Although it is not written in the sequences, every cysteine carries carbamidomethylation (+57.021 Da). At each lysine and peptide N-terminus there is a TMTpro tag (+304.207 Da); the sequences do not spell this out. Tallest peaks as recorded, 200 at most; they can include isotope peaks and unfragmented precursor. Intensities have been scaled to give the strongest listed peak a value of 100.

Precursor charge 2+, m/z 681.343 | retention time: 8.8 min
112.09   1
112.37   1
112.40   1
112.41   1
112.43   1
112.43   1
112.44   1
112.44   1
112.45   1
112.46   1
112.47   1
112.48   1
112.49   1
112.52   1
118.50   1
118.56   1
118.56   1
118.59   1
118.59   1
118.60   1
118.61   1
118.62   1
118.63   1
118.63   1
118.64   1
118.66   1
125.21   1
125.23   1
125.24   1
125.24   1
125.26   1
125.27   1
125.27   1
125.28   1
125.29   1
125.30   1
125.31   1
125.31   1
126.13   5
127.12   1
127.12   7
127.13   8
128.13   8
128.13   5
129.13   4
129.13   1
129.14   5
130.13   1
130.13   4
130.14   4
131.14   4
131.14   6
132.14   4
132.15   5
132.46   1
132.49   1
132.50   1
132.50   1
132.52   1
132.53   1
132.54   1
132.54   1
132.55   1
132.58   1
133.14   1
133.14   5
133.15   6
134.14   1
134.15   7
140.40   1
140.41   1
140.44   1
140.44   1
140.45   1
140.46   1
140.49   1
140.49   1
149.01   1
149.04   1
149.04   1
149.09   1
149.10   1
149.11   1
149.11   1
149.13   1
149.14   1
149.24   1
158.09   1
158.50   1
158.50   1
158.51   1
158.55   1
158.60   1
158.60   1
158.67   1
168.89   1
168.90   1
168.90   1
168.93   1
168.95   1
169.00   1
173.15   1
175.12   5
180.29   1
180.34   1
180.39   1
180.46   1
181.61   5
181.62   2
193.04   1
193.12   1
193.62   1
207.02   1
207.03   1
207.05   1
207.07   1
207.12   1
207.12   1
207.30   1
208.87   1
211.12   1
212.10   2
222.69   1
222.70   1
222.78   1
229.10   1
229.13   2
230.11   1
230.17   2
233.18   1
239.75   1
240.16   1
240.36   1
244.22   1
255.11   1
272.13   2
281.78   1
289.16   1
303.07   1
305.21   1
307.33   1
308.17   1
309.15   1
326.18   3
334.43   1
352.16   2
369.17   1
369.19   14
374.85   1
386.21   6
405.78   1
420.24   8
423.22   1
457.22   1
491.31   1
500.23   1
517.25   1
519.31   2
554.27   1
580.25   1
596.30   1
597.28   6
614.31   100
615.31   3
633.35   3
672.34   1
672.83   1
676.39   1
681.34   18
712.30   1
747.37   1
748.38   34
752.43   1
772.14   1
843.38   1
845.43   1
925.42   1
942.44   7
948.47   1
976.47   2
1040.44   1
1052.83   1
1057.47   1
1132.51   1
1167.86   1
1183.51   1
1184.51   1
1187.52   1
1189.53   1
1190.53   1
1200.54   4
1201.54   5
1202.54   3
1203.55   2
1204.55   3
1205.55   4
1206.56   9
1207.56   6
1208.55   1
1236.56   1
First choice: DVNDPMPNR
Estimated confidence: high, 99%
Formula: C50[13C]7H93N15[15N]2O19S
Intensity explained: 72%
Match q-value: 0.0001
Organism: Homo sapiens
Neutral mass: 1360.671 Da
Residues whose order the peaks leave open: none
Fragment assignments:
mz,ion
112.09,imm R-NH3
126.13,reporter
127.12,reporter
127.12,reporter
127.13,reporter
128.13,reporter
128.13,reporter
129.13,reporter
129.13,reporter
129.14,reporter
130.13,reporter
130.13,reporter
130.14,reporter
131.14,reporter
131.14,reporter
132.14,reporter
132.15,reporter
133.14,reporter
133.14,reporter
133.15,reporter
134.14,reporter
134.15,reporter
158.09,y1-NH3
175.12,y1
212.10,PN internal
229.10,PM internal
272.13,y2-NH3
289.16,y2
305.21,intact tag
369.19,y3-NH3
386.21,y3
420.24,b1
491.31,a2
500.23,y4-NH3
517.25,y4
519.31,b2
597.28,y5-NH3
614.31,y5
615.31,y5 isotope
633.35,b3
672.34,p-H2O++
672.83,p-NH3++
681.34,p++
712.30,y6-NH3
748.38,b4
843.38,y7
845.43,b5
925.42,y8-NH3
942.44,y8
948.47,a6
976.47,b6

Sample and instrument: Sample source (organism): Homo sapiens. Sample details: material: Merkel cell carcinoma cells. The digestion used trypsin. These are HCD spectra acquired on Orbitrap Eclipse.